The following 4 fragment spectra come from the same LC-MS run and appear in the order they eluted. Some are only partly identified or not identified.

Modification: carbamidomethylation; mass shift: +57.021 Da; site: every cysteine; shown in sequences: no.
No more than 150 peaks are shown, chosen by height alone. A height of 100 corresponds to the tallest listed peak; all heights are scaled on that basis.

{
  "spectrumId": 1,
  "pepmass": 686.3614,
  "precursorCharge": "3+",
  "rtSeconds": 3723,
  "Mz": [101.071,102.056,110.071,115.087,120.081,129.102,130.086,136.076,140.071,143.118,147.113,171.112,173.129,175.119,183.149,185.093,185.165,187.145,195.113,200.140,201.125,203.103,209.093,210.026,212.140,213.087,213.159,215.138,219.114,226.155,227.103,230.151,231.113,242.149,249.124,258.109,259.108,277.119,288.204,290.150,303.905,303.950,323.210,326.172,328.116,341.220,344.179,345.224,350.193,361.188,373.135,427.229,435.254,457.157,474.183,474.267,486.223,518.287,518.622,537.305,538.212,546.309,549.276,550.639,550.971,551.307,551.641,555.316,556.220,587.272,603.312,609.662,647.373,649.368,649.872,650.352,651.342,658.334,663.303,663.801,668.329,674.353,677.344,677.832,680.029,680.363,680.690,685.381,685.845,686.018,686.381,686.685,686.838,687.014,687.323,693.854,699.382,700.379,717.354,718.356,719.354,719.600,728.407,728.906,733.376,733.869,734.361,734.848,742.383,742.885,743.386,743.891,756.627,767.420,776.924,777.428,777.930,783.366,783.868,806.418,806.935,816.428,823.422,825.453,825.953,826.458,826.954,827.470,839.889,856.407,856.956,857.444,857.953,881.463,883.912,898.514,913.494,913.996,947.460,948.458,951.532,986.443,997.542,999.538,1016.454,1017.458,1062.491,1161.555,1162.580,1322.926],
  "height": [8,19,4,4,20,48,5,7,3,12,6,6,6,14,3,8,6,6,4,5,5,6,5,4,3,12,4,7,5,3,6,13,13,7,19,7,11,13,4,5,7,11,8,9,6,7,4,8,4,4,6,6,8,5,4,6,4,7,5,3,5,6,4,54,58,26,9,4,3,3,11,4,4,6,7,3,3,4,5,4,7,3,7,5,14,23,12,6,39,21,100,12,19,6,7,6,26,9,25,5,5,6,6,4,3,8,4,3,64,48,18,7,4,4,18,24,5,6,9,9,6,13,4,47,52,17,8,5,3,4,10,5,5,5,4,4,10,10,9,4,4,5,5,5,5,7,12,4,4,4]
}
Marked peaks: 175.119 y1, 345.224 y3, 474.267 y4, 603.312 y5, 717.354 y6, 816.428 y7, 947.460 y8, 1062.491 y9, 1161.555 y10, 693.854 y12^2, 742.383 y13^2, 806.418 y14^2, 856.956 y15^2, 913.494 y16^2, 344.179 b3, 767.420 b7, 555.316 b10^2, 733.376 y13-H2O^2, 733.869 y13-NH3^2, 213.087 b2-H2O, 326.172 b3-H2O, 546.309 b10-H2O^2, 102.056 a1, 203.103 a2, 680.029 precursor-H2O^3, 680.363 precursor-NH3^3, 323.210 internal KPP, 373.135 internal NEE, 486.223 internal NEEI, 537.305 internal PPKVD, 718.356 y6 13C, 719.354 y6 13C2, 742.885 y13^2 13C, 743.386 y13^2 13C2, 743.891 y13^2 13C3, 913.996 y16^2 13C, 948.458 y8 13C
Leading candidate: ETITKPPKVDMVNEEIGR via the M+1 peak, near certain, 99%

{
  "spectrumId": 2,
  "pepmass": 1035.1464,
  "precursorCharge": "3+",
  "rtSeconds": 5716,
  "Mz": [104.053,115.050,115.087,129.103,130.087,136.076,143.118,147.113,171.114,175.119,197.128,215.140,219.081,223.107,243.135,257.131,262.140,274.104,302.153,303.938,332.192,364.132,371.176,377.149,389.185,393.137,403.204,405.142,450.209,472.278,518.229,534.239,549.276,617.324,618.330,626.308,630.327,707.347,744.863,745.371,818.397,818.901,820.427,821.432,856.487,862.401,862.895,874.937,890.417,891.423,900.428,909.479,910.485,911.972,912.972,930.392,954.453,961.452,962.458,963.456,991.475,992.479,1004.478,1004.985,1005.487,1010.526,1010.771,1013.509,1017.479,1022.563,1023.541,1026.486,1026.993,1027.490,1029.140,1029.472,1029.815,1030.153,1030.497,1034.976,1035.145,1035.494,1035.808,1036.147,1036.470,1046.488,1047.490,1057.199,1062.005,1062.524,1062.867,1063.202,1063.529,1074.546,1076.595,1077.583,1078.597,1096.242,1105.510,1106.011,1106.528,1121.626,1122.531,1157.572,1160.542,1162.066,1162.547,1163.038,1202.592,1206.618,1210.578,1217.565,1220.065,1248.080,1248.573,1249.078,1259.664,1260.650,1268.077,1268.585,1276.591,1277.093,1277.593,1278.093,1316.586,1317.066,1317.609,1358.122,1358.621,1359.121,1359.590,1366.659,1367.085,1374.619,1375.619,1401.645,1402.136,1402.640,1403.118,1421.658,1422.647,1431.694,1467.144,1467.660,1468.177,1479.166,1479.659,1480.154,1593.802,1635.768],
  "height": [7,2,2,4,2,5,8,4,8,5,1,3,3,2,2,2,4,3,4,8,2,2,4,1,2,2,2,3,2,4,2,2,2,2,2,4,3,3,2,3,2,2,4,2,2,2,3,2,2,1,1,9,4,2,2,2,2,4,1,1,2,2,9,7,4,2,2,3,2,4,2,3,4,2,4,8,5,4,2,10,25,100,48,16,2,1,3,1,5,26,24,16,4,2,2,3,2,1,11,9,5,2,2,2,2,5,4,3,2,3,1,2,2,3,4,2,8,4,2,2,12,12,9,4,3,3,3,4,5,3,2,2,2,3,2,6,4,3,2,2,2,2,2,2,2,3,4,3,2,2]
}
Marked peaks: 175.119 y1, 890.417 y7, 961.452 y8, 1074.546 y9, 1259.664 y11, 630.327 y11^2, 1431.694 y13, 744.863 y14^2, 1635.768 y15, 818.397 y15^2, 874.937 y16^2, 1004.478 y19^2, 171.114 b2, 302.153 b3, 389.185 b4, 707.347 y13-H2O^2, 1210.578 y23-NH3^2, 371.176 b4-H2O, 534.239 b5-H2O, 143.118 a2, 1029.140 precursor-NH3^3, 393.137 internal YGGD, 104.053 Imm-M, 136.076 Imm-Y, 745.371 y14^2 13C, 818.901 y15^2 13C, 891.423 y7 13C, 962.458 y8 13C, 963.456 y8 13C2, 1004.985 y19^2 13C, 1005.487 y19^2 13C2, 1029.472 precursor-NH3^3 13C, 1029.815 precursor-NH3^3 13C2, 1030.153 precursor-NH3^3 13C3
Leading candidate: AVMSYGGDLSNGSDLFGGN[Deamidated]GKLAMQNLNDR via the M+1 peak, very likely, 90%

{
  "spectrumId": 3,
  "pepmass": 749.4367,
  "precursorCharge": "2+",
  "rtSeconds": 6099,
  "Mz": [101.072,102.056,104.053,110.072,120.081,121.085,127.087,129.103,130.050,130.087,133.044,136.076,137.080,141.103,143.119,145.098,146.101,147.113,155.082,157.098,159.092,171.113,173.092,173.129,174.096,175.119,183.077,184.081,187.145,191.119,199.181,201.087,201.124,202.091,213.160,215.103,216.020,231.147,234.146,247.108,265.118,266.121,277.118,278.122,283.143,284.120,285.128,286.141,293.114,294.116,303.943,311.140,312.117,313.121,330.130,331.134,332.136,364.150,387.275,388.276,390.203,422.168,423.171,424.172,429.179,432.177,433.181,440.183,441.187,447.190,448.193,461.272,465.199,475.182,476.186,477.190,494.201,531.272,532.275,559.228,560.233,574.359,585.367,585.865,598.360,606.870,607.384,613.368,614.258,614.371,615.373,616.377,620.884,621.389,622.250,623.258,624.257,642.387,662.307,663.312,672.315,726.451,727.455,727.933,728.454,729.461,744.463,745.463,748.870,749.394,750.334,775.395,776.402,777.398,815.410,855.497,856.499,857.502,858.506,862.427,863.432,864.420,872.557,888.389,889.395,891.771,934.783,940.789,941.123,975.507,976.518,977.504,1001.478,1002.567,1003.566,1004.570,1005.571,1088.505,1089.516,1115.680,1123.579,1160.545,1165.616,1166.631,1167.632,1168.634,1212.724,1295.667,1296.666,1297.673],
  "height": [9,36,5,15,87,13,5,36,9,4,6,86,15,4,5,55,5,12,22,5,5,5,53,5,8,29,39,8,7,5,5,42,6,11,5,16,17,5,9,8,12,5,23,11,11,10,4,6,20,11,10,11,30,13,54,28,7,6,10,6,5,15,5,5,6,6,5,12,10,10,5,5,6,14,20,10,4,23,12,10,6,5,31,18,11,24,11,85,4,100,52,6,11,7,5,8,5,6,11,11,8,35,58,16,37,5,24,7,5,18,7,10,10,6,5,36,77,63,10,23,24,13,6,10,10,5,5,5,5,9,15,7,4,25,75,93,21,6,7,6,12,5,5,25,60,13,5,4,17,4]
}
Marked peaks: 147.113 y1, 234.146 y2, 461.272 y4, 574.359 y5, 744.463 y7, 1115.680 y10, 1212.724 y11, 606.870 y11^2, 642.387 y12^2, 215.103 b2, 286.141 b3, 129.103 y1-H2O, 130.087 y1-NH3, 726.451 y7-H2O, 598.360 y11-NH3^2, 745.463 y7 13C
Leading candidate: VDAPSLK[Carbamyl]GLINLSK, long shot, 35%

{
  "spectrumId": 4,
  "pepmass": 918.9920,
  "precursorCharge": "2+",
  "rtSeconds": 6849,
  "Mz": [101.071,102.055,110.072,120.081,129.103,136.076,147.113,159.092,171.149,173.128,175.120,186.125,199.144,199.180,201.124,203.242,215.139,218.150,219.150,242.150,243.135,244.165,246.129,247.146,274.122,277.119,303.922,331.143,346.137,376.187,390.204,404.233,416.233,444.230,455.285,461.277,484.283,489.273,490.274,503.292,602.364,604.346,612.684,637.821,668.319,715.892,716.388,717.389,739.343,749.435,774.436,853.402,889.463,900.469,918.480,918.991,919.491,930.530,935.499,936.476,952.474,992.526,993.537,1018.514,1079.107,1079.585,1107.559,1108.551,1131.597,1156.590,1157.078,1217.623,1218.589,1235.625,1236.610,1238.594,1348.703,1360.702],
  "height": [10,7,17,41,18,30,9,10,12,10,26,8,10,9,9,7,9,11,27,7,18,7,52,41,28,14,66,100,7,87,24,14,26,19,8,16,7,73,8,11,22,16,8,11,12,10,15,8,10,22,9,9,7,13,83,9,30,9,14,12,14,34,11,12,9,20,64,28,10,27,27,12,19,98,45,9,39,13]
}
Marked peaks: 175.120 y1, 749.435 y6, 935.499 y7, 992.526 y8, 1107.559 y9, 247.146 b2, 376.187 b3, 489.273 b4, 602.364 b5, 1235.625 b10, 1348.703 b11, 1217.623 b10-H2O, 1218.589 b10-NH3, 219.150 a2, 461.277 a4, 918.991 precursor^2, 173.128 internal LS-CO, 201.124 internal LS, 215.139 internal EL-CO, 242.150 internal IQ, 243.135 internal EL, 277.119 internal FE, 390.204 internal FEL, 484.283 internal ELIQ, 503.292 internal FELI, 101.071 Imm-Q, 102.055 Imm-E, 120.081 Imm-F, 159.092 Imm-W, 490.274 b4 13C, 993.537 y8 13C
Leading candidate: VFELIQN[Deamidated]GWFLSQVR, near certain, 99%

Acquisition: Taxon: Mus musculus. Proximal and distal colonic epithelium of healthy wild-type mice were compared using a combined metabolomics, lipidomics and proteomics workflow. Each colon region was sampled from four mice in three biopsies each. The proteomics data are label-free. Recorded for this sample: genotype: wild type; health: healthy. Cleaved with trypsin. Acquisition details: instrument Q Exactive HF-X, fragmentation HCD.